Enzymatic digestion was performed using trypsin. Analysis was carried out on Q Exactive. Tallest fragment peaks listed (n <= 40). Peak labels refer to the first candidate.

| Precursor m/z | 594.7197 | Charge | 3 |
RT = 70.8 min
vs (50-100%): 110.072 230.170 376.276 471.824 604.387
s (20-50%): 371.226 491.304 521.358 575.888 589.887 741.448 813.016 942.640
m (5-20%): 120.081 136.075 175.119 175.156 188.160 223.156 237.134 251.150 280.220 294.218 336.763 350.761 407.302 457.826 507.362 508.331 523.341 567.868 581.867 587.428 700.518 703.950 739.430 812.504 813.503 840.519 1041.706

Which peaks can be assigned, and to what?
376.276  y1+
491.304  y2+
604.387  y3+
741.448  y4+
371.226  y4++
840.519  y5+
587.428  b1+
294.218  b1++
700.518  b2+
350.761  b2++
407.302  b3++
942.640  b4+
471.824  b4++
1041.706  b5+
521.358  b5++
589.887  b6++
703.950  b8++
223.156  HI-CO internal
237.134  VH internal
251.150  HI internal
110.072  Imm-H
230.170  whole tag

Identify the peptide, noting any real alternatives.
(tmt)-K(tmt)ILEVHIDK(tmt)
How sure: very high

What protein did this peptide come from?
DnaJ homolog subfamily A member 1 (Dnaja1, P63037), residues 206 to 214.